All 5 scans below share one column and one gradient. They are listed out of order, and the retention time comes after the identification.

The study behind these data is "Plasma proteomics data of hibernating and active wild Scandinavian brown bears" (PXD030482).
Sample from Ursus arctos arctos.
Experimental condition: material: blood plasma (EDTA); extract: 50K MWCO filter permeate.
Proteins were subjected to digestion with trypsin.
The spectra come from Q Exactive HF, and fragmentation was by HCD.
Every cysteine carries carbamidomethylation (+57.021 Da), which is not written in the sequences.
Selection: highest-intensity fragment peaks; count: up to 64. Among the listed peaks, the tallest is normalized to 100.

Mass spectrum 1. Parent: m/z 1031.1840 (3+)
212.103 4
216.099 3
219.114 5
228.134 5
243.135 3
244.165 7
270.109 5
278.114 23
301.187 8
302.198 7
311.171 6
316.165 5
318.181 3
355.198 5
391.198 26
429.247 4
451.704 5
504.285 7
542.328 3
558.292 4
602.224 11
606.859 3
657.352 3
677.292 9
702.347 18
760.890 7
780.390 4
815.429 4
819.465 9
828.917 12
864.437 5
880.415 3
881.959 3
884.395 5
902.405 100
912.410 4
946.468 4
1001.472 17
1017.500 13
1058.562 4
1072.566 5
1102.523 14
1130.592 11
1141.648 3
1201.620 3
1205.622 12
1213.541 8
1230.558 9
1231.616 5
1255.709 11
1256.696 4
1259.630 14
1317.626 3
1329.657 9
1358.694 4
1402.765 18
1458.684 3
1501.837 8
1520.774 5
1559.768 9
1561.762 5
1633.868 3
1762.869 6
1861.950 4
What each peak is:
m/z 219.114: int FA
m/z 228.134: int NI
m/z 243.135: int LE
m/z 244.165: y2
m/z 270.109: int DGP
m/z 278.114: b2
m/z 301.187: y3
m/z 316.165: int PFA
m/z 355.198: int PEK
m/z 391.198: b3
m/z 429.247: int PFAL
m/z 451.704: y8(2+)
m/z 504.285: b4
m/z 558.292: int PFALE
m/z 602.224: int PQTCD
m/z 677.292: y6
m/z 702.347: int PEKAEF
m/z 760.890: b13(2+)
m/z 881.959: b15(2+)
m/z 884.395: y8-H2O
m/z 902.405: y8
m/z 1001.472: y9
m/z 1017.500: y18(2+)
m/z 1058.562: b9
m/z 1102.523: y10
m/z 1205.622: b10
m/z 1213.541: y11-NH3
m/z 1230.558: y11
m/z 1329.657: y12
m/z 1458.684: y13
m/z 1520.774: b13
m/z 1633.868: b14
m/z 1861.950: b16
Peptide: YNILPEKAEFPFALEVQTVPQTCDGPK
Probability correct: 0.99
Elution time: 37.5 minutes

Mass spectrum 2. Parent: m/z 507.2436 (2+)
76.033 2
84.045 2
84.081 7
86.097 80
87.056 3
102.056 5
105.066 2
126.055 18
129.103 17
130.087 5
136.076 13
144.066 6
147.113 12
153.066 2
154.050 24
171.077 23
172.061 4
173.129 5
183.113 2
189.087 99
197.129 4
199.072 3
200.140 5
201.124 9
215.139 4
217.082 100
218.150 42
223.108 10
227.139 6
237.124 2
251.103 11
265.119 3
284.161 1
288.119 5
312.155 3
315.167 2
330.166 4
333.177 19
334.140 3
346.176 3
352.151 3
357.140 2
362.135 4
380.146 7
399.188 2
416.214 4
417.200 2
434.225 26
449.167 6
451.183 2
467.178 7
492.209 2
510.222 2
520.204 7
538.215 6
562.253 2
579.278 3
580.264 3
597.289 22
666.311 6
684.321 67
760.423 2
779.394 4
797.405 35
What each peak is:
m/z 84.045: E-H2O immonium
m/z 84.081: K-NH3 immonium
m/z 86.097: L/I immonium
m/z 102.056: E immonium
m/z 129.103: y1-H2O
m/z 130.087: y1-NH3
m/z 136.076: Y immonium
m/z 147.113: y1
m/z 189.087: a2
m/z 199.072: b2-H2O
m/z 200.140: y2-H2O
m/z 201.124: y2-NH3
m/z 217.082: b2
m/z 218.150: y2
m/z 223.108: int SY-CO
m/z 237.124: int YT-CO
m/z 251.103: int SY
m/z 265.119: int YT
m/z 288.119: int TDA
m/z 312.155: b3-H2O
m/z 315.167: y3-H2O
m/z 330.166: b3
m/z 333.177: y3
m/z 334.140: int SYT-H2O
m/z 352.151: int SYT
m/z 362.135: int YTD-H2O
m/z 380.146: int YTD
m/z 399.188: b4-H2O
m/z 416.214: y4-H2O
m/z 417.200: b4
m/z 434.225: y4
m/z 451.183: int YTDA
m/z 467.178: int SYTD
m/z 562.253: b5-H2O
m/z 579.278: y5-H2O
m/z 580.264: b5
m/z 597.289: y5
m/z 666.311: y6-H2O
m/z 684.321: y6
m/z 779.394: y7-H2O
m/z 797.405: y7
Peptide: SEISYTDAK
Probability correct: 0.99
Elution time: 19.2 minutes

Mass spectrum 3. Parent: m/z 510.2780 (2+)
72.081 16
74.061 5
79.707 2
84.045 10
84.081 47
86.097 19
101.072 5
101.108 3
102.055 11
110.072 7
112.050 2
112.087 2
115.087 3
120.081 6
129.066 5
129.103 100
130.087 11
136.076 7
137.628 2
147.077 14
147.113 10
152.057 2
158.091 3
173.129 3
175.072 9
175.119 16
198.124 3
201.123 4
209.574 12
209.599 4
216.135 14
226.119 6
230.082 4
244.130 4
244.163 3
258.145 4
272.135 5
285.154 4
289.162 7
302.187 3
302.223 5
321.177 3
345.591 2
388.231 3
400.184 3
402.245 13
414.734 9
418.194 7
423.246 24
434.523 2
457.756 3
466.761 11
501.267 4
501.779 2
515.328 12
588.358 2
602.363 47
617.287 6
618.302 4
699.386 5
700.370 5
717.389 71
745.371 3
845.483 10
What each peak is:
m/z 84.081: K-NH3 immonium
m/z 86.097: L/I immonium
m/z 101.108: K immonium
m/z 112.087: R-NH3 immonium
m/z 147.077: a2
m/z 158.091: y1-NH3
m/z 173.129: int SL-CO
m/z 175.072: b2
m/z 175.119: y1
m/z 198.124: int SK-H2O
m/z 201.123: int SL
m/z 209.599: b4(2+)
m/z 216.135: int SK
m/z 244.130: int KD
m/z 272.135: y2-NH3
m/z 285.154: b3-H2O
m/z 289.162: y2
m/z 400.184: b4-H2O
m/z 402.245: y3
m/z 414.734: y7-NH3(2+)
m/z 418.194: b4
m/z 423.246: y7(2+)
m/z 457.756: y8-H2O(2+)
m/z 466.761: y8(2+)
m/z 501.267: parent-H2O(2+)
m/z 515.328: y4
m/z 602.363: y5
m/z 618.302: b6
m/z 717.389: y6
m/z 845.483: y7
Peptide: SSKDSLLNR
Probability correct: 0.99
Elution time: 18.3 minutes

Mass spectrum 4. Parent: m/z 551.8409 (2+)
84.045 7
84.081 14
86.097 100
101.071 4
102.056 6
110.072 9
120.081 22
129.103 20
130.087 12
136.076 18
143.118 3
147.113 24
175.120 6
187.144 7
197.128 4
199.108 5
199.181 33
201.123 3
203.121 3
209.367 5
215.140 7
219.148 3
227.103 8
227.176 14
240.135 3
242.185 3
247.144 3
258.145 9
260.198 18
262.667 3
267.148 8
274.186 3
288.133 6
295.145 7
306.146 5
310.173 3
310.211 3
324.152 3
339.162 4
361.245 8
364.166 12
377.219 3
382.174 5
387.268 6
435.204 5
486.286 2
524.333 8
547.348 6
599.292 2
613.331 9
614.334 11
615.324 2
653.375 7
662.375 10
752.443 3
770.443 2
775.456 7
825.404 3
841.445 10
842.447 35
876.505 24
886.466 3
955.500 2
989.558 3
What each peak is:
m/z 84.081: K-NH3 immonium
m/z 86.097: L/I immonium
m/z 129.103: y1-H2O
m/z 130.087: y1-NH3
m/z 147.113: y1
m/z 187.144: int LT-CO
m/z 197.128: int LT-H2O
m/z 199.181: a2
m/z 201.123: int VT
m/z 215.140: int LT
m/z 227.176: b2
m/z 242.185: y2-H2O
m/z 260.198: y2
m/z 310.211: b3-H2O
m/z 361.245: y3
m/z 547.348: y5
m/z 662.375: y6
m/z 775.456: y7
m/z 876.505: y8
Peptide: ILTLDSVTLK
Probability correct: 0.99
Elution time: 32.2 minutes

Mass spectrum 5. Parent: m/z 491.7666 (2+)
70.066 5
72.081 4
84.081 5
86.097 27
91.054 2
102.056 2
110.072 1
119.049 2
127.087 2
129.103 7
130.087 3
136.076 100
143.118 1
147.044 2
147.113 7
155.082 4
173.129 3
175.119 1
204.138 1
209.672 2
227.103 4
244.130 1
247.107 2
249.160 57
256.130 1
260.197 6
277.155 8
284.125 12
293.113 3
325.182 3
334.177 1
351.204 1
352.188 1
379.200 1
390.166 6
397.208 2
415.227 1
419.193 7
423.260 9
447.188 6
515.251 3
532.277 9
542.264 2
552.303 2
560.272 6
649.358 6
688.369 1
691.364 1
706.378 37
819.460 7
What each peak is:
m/z 70.066: P immonium
m/z 84.081: K-NH3 immonium
m/z 86.097: L/I immonium
m/z 102.056: E immonium
m/z 127.087: int GP-CO
m/z 129.103: y1-H2O
m/z 130.087: y1-NH3
m/z 136.076: Y immonium
m/z 147.113: y1
m/z 155.082: int GP
m/z 227.103: int PE
m/z 249.160: a2
m/z 260.197: y2
m/z 277.155: b2
m/z 284.125: int GPE
m/z 293.113: int EY
m/z 325.182: y5(2+)
m/z 334.177: b3
m/z 390.166: int PEY
m/z 397.208: int LGPE
m/z 423.260: y3
m/z 447.188: int GPEY
m/z 532.277: a5
m/z 542.264: b5-H2O
m/z 552.303: y4
m/z 560.272: b5
m/z 649.358: y5
m/z 688.369: y6-H2O
m/z 706.378: y6
m/z 819.460: y7
Peptide: YLGPEYLK
Probability correct: 0.99
Elution time: 26.3 minutes